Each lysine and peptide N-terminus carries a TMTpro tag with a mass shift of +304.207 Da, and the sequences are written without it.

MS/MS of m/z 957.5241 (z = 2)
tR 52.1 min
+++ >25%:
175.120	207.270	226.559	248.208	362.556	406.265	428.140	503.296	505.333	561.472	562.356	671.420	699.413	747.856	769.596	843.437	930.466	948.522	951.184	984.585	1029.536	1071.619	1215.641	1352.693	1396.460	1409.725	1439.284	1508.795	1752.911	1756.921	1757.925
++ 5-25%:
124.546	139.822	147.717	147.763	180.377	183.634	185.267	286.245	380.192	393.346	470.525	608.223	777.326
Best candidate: TVGHSVVSPQDTVQR (0.99)
Molecular formula: C75[13C]7H137N23[15N]2O27
Calculated monoisotopic mass: 1913.0291 Da
Share of listed intensity explained: 50%
Cleavages seen: 9 of 14
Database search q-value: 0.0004
Species: Mus musculus
Neutral mass: 1913.034 Da
Fragment assignments: y1+ = 175.120, y4+ = 503.296, y7+ = 843.437, y8+ = 930.466, y9+ = 1029.536, y11+ = 1215.641, y12+ = 1352.693, y13+ = 1409.725, y14+ = 1508.795, b1+ = 406.265, b2+ = 505.333, b3+ = 562.356, b4+ = 699.413, b7+ = 984.585, b8+ = 1071.619, a4+ = 671.420, precursor-H2O++ = 948.522

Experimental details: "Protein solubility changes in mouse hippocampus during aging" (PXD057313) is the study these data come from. This one is from Mus musculus. Sample details: run type: fraction series; material: hippocampus; fraction: 34. Proteolysis: trypsin. Instrument and fragmentation method: Orbitrap Exploris 480, HCD.